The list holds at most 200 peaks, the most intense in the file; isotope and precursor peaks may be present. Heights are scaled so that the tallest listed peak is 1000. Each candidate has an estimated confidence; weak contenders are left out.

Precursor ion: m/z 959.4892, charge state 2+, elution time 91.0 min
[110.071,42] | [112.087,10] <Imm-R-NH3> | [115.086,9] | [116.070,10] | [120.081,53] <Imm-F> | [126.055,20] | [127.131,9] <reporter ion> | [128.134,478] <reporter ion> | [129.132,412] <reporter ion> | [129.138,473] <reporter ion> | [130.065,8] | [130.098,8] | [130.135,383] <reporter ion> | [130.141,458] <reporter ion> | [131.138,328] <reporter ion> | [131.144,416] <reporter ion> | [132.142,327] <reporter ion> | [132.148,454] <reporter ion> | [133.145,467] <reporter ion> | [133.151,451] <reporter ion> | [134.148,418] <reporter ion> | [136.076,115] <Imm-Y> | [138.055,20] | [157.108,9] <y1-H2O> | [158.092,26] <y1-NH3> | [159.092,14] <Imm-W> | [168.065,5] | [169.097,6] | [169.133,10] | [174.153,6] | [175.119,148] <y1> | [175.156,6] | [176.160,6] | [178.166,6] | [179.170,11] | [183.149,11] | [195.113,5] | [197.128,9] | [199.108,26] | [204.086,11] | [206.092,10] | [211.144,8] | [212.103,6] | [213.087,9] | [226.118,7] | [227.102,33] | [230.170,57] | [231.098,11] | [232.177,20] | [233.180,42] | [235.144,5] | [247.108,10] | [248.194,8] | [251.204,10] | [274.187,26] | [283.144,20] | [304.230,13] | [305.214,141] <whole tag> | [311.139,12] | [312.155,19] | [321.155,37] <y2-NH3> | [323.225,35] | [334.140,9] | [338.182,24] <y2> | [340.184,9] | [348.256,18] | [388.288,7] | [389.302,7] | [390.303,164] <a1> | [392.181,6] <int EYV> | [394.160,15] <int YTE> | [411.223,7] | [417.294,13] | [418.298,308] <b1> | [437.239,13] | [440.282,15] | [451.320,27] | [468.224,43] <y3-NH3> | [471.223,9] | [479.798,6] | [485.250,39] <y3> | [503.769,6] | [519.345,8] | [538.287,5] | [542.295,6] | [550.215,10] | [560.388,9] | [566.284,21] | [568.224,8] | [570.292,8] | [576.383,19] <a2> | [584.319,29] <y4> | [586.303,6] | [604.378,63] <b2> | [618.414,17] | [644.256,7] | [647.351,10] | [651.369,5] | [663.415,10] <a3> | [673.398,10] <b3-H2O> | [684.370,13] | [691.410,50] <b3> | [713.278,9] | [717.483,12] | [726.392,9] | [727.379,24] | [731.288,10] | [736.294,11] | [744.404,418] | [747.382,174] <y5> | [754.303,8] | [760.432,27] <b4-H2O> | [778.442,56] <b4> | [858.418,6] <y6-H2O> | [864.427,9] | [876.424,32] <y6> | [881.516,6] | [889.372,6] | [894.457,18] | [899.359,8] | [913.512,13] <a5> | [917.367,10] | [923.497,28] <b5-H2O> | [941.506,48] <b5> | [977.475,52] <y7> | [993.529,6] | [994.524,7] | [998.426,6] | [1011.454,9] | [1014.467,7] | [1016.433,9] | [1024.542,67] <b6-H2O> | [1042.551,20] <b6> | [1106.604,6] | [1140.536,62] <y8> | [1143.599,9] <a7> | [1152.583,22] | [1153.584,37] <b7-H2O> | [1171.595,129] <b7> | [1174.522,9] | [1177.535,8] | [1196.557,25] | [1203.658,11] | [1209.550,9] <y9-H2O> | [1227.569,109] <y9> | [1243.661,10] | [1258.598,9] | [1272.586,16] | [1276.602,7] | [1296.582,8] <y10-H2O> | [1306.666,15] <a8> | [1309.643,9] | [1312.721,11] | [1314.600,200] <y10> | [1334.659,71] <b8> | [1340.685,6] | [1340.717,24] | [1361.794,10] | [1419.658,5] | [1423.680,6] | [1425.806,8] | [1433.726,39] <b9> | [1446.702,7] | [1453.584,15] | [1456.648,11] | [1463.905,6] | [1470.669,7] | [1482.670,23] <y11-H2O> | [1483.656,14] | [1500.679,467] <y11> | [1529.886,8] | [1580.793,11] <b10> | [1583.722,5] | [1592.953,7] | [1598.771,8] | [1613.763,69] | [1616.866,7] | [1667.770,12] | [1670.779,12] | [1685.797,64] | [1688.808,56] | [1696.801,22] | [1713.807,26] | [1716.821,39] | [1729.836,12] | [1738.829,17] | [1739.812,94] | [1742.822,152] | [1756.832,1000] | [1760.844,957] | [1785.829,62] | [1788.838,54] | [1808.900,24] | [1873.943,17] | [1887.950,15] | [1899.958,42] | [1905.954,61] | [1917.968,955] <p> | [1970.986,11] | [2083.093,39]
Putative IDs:
1) (tmtpro)-IWSSYTEYVFYR: very high
Elemental formula: C87[13C]7H129N17[15N]2O24
Mass error: +0.3 ppm
Bonds covered: 11 of 11
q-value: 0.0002
From protein: Potassium channel tetramerization domain containing 16 (Kctd16, A0ABK0M5I7)
Protein's organism: Rattus norvegicus

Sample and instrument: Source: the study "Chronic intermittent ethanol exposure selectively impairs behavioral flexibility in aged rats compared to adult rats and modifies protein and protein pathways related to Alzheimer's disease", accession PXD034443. Sample: Rattus norvegicus. Conditions of this sample: material: hippocampus; time: aged (70 weeks old at start); tmt mix: ethanol gavage and water gavage rats; fraction: 16. Digestion: trypsin. Acquisition was done on Q Exactive HF.